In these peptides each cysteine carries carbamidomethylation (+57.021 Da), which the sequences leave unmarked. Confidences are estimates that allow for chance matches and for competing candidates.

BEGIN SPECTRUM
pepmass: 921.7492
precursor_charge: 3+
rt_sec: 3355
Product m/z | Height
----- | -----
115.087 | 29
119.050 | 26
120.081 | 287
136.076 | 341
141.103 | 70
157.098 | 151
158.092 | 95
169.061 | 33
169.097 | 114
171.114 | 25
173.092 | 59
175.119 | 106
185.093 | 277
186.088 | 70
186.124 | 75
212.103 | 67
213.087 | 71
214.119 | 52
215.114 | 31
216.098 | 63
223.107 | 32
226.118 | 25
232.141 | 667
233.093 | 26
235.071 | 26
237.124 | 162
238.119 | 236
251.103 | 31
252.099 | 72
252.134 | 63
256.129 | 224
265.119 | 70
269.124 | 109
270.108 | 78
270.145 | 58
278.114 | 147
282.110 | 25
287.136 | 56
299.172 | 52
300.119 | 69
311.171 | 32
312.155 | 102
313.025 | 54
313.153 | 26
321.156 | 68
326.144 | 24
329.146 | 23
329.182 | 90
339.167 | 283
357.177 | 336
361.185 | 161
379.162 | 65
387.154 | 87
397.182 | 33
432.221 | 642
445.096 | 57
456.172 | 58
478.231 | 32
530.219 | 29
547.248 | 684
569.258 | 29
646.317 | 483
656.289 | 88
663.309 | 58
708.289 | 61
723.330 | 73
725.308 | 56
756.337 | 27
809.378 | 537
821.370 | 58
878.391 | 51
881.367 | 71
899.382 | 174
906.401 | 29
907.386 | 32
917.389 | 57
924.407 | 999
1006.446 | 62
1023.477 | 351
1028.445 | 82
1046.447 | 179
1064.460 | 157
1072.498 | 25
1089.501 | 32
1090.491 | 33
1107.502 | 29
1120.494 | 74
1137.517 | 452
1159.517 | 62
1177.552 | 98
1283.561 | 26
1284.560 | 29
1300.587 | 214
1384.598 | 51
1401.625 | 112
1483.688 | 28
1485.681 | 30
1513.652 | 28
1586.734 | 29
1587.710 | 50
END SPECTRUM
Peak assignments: y1 175.12 | y2 232.14 | y3 361.19 | y4 432.22 | y5 547.25 | y6 646.32 | y7 809.38 | y8 924.41 | y9 1023.48 | y10 1137.52 | y10^2 569.26 | y11 1300.59 | y12 1401.63 | y14 1586.73 | b2 185.09 | b3 256.13 | b4 357.18 | b7 656.29 | b10 917.39 | b11 1064.46 | b12 1177.55 | y1-NH3 158.09 | y2-NH3 215.11 | y5-NH3 530.22 | y5-H2O^2 265.12 | y8-H2O 906.40 | y8-NH3 907.39 | y9-NH3 1006.45 | y10-NH3 1120.49 | y11-NH3 1283.56 | y12-NH3 1384.60 | y13-H2O^2 756.34 | b3-H2O 238.12 | b4-H2O 339.17 | b8-H2O 725.31 | b10-H2O 899.38 | b11-H2O 1046.45 | b12-H2O 1159.52 | a2 157.10 | a4 329.18 | internal PA-CO 141.10 | internal PA 169.10 | internal LG 171.11 | internal AT 173.09 | internal GQ 186.09 | internal NV-CO 186.12 | internal NV 214.12 | internal PAT-H2O 252.13 | internal GQT-H2O 269.12 | internal PAT 270.15 | internal YN 278.11 | internal PSD-H2O 282.11 | internal GQT 287.14 | internal LGQ 299.17 | internal PSD 300.12 | internal NVD 329.15 | internal TYN 379.16 | internal PSDS 387.15 | internal TYNV 478.23 | imm(F) 120.08 | imm(Y) 136.08 | y11-NH3 M+1 1284.56
Peptide: SPATPSDSSSFLGQTYNVDYVDAEGR [very high, 99%]
Precursor error: -1.8 ppm
Share of listed intensity explained: 84%
From protein: F-box only protein 15 (FBXO15, Q8NCQ5)
Organism: Homo sapiens
Measured neutral mass: 2762.226 Da

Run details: Biological source: Homo sapiens. Digestion protease: trypsin. Fragmentation technique: HCD.